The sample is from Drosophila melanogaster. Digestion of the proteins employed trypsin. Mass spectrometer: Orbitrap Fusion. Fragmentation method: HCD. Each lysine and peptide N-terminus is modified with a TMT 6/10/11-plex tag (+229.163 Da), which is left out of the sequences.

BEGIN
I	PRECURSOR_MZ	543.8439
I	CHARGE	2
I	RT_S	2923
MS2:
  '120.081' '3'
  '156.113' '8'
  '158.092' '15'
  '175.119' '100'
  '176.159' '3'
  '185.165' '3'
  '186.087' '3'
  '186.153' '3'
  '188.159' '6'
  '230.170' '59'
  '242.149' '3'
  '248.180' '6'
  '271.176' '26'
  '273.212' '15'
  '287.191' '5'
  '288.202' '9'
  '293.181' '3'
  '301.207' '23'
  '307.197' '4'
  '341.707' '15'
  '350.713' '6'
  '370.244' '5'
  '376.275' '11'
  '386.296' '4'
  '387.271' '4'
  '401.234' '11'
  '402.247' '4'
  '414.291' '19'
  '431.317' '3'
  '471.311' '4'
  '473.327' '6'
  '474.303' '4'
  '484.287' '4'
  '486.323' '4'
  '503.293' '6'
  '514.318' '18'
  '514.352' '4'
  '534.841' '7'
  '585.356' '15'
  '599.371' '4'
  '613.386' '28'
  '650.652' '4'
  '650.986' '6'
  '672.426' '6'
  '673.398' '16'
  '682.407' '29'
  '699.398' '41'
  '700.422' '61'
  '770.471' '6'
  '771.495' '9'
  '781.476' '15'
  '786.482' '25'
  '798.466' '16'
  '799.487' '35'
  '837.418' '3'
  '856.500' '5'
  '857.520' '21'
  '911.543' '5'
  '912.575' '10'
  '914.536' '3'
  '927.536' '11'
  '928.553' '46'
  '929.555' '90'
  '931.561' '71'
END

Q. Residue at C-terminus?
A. Arginine, written R.

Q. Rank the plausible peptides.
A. ALQASVLR (98%)

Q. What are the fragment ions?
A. 158.092 y1-NH3, 175.119 y1, 230.170 tag ion, 242.149 int LQ, 271.176 y2-NH3, 273.212 a1, 288.202 y2, 301.207 b1, 370.244 y3-NH3, 386.296 a2, 387.271 y3, 414.291 b2, 474.303 y4, 514.352 a3, 534.841 p-H2O²⁺, 613.386 b4, 672.426 a5, 673.398 y6, 682.407 b5-H2O, 700.422 b5, 771.495 a6, 781.476 b6-H2O, 786.482 y7, 799.487 b6, 912.575 b7

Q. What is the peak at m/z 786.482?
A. m/z 786.482 is due to y7, that is, the last 7 residues (LQASVLR), charge 1+.

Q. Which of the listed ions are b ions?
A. b1, b2, b4, b5, b6 and b7.

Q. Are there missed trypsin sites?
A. The peptide contains none.